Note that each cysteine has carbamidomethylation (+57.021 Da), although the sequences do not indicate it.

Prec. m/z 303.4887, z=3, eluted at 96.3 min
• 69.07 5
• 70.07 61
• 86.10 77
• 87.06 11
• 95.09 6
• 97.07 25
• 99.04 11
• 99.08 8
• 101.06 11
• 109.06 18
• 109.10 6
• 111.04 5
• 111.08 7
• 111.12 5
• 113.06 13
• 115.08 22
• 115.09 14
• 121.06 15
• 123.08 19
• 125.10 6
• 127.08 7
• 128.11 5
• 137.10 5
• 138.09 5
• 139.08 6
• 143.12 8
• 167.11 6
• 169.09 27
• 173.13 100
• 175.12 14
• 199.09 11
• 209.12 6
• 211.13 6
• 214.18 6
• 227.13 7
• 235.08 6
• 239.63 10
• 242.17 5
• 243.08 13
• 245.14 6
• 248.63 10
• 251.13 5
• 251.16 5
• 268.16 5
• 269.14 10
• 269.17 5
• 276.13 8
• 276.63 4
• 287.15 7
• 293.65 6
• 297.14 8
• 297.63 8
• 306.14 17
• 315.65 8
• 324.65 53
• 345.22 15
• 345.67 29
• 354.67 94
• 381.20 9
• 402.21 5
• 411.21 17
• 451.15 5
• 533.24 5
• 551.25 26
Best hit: SLPDLGLR + a calcium ion in place of two protons (+37.947 Da) (site open) [90%]
Fragment annotation: 175.12 is y1 | 345.22 is y3 | 306.14 is y5^2 | 354.67 is y6^2 | 411.21 is y7^2 | 451.15 is b4 | 297.14 is y5-H2O^2 | 297.63 is y5-NH3^2 | 345.67 is y6-H2O^2 | 402.21 is y7-H2O^2 | 173.13 is a2 | 70.07 is Imm-P | 86.10 is Imm-L/I

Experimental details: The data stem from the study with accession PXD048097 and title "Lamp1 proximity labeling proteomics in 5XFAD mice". The sample was obtained from Mus musculus. Recorded for this sample: treatment: proximity labeling with Lamp1 bait. Protease: trypsin. Mass spectrometer Q Exactive, fragmentation HCD.